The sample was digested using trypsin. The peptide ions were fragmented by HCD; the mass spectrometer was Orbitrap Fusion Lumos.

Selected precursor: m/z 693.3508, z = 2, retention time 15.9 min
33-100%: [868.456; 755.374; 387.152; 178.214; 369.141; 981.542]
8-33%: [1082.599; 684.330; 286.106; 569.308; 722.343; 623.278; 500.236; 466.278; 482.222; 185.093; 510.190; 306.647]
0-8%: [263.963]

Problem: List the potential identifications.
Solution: DSTTIIADGHEVK
Chance of being right: 99%
Other possibilities: none

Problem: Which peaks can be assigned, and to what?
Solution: 286.106 b3-H2O, 387.152 b4-H2O, 500.236 b5-H2O, 569.308 y5, 684.330 y6, 755.374 y7, 868.456 y8, 981.542 y9, 1082.599 y10

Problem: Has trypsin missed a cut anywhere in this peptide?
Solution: Missed cleavages: none.

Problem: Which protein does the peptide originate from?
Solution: Chaperonin GroEL, chloroplastic (groEL, M9PR05), residues 328 to 340.